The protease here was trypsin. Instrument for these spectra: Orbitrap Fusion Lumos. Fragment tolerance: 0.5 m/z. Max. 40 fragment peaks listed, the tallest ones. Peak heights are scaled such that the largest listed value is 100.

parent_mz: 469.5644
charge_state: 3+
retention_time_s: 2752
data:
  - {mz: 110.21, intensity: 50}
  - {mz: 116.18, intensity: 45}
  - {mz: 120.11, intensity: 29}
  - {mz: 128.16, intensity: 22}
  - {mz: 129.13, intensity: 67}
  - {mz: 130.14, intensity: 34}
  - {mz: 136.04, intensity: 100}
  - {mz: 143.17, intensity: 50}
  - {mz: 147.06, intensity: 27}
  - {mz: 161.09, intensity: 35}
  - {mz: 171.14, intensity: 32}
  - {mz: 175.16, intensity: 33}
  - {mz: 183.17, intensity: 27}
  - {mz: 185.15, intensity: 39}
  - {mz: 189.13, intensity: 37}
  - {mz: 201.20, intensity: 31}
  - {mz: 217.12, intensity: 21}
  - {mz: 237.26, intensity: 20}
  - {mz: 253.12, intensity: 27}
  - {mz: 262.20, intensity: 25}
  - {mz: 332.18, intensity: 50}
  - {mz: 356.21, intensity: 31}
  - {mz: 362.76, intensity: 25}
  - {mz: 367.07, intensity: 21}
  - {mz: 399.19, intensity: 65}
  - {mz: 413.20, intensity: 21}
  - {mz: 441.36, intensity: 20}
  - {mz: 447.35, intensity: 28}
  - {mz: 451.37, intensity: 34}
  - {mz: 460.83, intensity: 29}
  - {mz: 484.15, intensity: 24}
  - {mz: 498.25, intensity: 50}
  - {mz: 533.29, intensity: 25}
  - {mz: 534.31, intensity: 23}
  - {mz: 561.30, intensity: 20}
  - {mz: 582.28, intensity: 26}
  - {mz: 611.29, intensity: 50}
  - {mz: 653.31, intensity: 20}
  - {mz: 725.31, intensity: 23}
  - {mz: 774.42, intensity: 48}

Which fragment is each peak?
Imm-H = 110.21; y1-H2O = 129.13; Imm-Y = 136.04; y1 = 147.06; a2 = 161.09; b2 = 189.13; y2 = 262.20; y3 = 399.19; y4 = 498.25; y5 = 611.29; y6 = 774.42

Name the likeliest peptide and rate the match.
STTDDLYLVHDK (secure, 99%)

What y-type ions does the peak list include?
y1, y2, y3, y4, y5 and y6.

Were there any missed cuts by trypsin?
There are none.